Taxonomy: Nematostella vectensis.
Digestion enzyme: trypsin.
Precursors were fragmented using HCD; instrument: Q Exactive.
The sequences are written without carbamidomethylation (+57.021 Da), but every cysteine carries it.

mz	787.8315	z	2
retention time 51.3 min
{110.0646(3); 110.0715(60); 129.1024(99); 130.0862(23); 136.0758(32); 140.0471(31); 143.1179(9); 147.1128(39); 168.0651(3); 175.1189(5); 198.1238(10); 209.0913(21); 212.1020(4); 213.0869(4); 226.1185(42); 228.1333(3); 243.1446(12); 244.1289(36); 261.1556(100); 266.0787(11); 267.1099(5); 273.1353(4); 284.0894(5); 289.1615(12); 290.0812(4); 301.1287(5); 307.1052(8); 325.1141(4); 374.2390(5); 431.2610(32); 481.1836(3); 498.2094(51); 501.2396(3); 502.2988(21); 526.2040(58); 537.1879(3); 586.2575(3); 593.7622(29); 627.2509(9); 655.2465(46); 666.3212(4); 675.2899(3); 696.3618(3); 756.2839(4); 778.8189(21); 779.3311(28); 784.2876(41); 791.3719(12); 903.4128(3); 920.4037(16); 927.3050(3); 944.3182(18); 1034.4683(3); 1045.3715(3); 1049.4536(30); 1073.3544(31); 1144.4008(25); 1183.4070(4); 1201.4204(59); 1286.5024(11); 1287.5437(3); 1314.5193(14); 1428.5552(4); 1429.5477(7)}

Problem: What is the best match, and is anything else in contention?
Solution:
1. (-17.03)-QNYHEECEAGINK, probability 0.99

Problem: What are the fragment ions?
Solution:
110.0715: immonium H
129.1024: y1-H2O
130.0862: y1-NH3
136.0758: immonium Y
147.1128: y1
228.1333: int IN
243.1446: y2-H2O
244.1289: y2-NH3
261.1556: y2
267.1099: int HE
273.1353: int YH-CO
290.0812: int EC
301.1287: int YH
374.2390: y3
431.2610: y4
498.2094: a4
502.2988: y5
526.2040: b4
537.1879: b8 2+
593.7622: y10 2+
627.2509: a5
655.2465: b5
675.2899: y11 2+
778.8189: p-H2O 2+
784.2876: b6
791.3719: y7
920.4037: y8
944.3182: b7
1045.3715: a8
1049.4536: y9
1073.3544: b8
1144.4008: b9
1183.4070: b10-H2O
1201.4204: b10
1428.5552: b12

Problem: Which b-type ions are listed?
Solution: b4, b5, b6, b7, b8, b9, b10 and b12.

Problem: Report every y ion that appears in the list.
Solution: y1, y2, y3, y4, y5, y7, y8, y9, y10 and y11.

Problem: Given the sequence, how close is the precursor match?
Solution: The calculated value is m/z 787.8306, and the resulting error is +1.1 ppm.

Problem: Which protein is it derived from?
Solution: Ferritin (NEMVEDRAFT_v1g191126, A7SLM6), residues 6 to 18 (not unique: other genes encoding it, 1).